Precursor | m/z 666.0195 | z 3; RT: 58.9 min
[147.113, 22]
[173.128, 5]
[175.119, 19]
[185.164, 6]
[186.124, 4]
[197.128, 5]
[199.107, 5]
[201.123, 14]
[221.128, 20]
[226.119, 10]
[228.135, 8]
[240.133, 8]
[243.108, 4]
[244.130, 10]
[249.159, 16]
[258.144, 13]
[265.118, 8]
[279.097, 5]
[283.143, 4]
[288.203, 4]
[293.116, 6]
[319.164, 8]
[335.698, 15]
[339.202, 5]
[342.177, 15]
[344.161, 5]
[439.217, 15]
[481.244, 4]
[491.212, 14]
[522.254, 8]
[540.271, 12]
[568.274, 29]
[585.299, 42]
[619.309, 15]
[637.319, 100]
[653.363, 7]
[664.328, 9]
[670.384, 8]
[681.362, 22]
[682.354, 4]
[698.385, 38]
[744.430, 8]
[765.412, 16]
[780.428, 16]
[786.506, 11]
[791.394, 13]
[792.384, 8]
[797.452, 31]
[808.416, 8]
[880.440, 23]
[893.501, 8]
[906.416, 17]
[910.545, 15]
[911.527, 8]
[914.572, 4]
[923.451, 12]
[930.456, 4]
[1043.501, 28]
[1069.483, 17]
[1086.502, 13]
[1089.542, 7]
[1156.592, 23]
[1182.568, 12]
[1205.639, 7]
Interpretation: DKLNNLVLYDK[Carbamyl]PTYEK (probable)
Modified residues: carbamylation on K11
Elemental formula: C90H142N22O29
Theoretical neutral mass: 1995.0313 Da
Precursor error: +2.7 ppm
Explained intensity: 66%
Backbone bonds with an ion: 11 of 15
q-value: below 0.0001
Protein: 40S ribosomal protein S25 (DPMN_079627, A0A9D3YTG2)
Organism: Dreissena polymorpha
Order taken from the database: D1-K2, L3-N5, Y14-E15
Explained peaks: {"y1": 147.113, "internal-PT": 199.107, "b2-18": 226.119, "internal-LN": 228.135, "b2": 244.130, "y2-18": 258.144, "internal-TY": 265.118, "internal-YD": 279.097, "internal-YE": 293.116, "y5^2": 319.164, "b3-18": 339.202, "internal-LNN": 342.177, "y3": 439.217, "internal-PTYE": 491.212, "y4-18": 522.254, "y4": 540.271, "b5-17": 568.274, "b5": 585.299, "y5-18": 619.309, "y5": 637.319, "a6": 670.384, "b6-17": 681.362, "b6": 698.385, "b7-17": 780.428, "y6-17": 791.394, "b7": 797.452, "y6": 808.416, "b8-17": 893.501, "y7-17": 906.416, "b8": 910.545, "y7": 923.451, "y8-17": 1069.483, "y8": 1086.502, "y9-17": 1182.568}

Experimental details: Material from Dreissena polymorpha was analysed. Enzyme: trypsin. The instrument was Q Exactive HF.